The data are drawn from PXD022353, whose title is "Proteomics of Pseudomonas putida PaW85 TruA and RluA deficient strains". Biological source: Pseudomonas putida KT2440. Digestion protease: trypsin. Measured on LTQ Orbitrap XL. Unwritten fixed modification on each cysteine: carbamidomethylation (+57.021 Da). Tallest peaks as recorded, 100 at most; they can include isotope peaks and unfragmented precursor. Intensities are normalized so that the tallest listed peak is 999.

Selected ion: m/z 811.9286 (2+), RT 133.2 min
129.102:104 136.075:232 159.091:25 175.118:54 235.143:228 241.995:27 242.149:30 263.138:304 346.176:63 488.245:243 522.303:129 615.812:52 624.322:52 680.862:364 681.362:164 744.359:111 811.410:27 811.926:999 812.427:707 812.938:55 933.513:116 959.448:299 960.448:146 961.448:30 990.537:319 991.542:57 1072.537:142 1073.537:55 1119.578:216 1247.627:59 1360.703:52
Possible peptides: {"YVLQEGPAKDLSFR": "good"}
Mods: none
Precursor error: -2.3 ppm
Matched intensity: 76%
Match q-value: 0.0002
From protein: Basic-amino-acid specific porin OprD (oprD, Q88NK1)
Location: 375-388
Species: Pseudomonas putida
Observed mass: 1621.843 Da
Fragment assignments: 175.118 = y1, 522.303 = y4, 933.513 = y8, 990.537 = y9, 1119.578 = y10, 1247.627 = y11, 624.322 = y11++, 1360.703 = y12, 680.862 = y12++, 263.138 = b2, 615.812 = y11-NH3++, 235.143 = a2, 811.926 = parent++, 242.149 = internal-LQ, 136.075 = imm. Y, 681.362 = y12++ isotope, 812.427 = parent++ isotope, 991.542 = y9 isotope